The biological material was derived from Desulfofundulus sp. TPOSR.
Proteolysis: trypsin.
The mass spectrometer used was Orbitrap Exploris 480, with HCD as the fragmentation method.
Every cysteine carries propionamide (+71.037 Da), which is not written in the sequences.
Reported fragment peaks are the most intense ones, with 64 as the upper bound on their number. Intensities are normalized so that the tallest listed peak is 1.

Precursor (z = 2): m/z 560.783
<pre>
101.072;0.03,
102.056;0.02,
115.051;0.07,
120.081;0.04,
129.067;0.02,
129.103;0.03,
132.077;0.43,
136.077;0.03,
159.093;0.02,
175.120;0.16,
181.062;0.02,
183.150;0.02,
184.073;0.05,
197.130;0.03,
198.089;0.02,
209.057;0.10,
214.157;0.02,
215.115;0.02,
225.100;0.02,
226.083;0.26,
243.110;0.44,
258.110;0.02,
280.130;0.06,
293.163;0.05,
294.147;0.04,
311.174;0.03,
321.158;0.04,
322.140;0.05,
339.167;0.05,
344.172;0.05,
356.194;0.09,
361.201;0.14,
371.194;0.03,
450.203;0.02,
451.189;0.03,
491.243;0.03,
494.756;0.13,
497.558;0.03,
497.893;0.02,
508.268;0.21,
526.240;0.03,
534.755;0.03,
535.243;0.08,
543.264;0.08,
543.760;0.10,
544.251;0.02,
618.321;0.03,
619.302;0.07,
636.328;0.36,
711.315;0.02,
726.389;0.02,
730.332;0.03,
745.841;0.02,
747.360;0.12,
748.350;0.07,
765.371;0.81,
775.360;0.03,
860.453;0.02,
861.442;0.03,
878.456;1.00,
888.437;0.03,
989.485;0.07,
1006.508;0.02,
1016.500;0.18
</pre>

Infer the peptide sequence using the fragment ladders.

The neutral mass of the precursor (m/z 560.783, 2+) is 1119.551 Da.

y series from the C-terminal end, starting value H2O + H+ (19.018):
y1 175.120: +156.102 = R
y2 361.201: +186.081 = W
y3 508.268: +147.067 = F
y4 636.328: +128.060 = Q
y5 765.371: +129.043 = E
y6 878.456: +113.085 = L/I
y7 1006.508: +128.052 = Q
Subtracting the last y ion from MH+: 114.05 = N

b fragments, read from the N-terminus, starting with one proton (1.007):
b2 243.110: +242.103 = possibly N + Q (order not shown)
b3 356.194: +113.084 = L/I

The assignment is NQLEQFWR, and calculation gives its mass as 1119.546 Da. Caveat: nothing in these steps tells L from I.

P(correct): 0.99
Explained peaks: 878.456 -> y6 | 765.371 -> y5 | 243.110 -> b2 | 636.328 -> y4 | 226.083 -> b2-NH3 | 508.268 -> y3 | 175.120 -> y1 | 361.201 -> y2 | 494.756 -> y7-H2O^2 | 747.360 -> y5-H2O | 356.194 -> b3 | 989.485 -> y7-NH3 | 748.350 -> y5-NH3 | 619.302 -> y4-NH3 | 344.172 -> y2-NH3 | 339.167 -> b3-NH3 | 120.081 -> imm. F | 371.194 -> internal QLE | 491.243 -> y3-NH3 | 618.321 -> y4-H2O | 101.072 -> imm. Q | 102.056 -> imm. E | 1006.508 -> y7 | 215.115 -> a2 | 225.100 -> b2-H2O | 159.093 -> imm. W | 258.110 -> internal EQ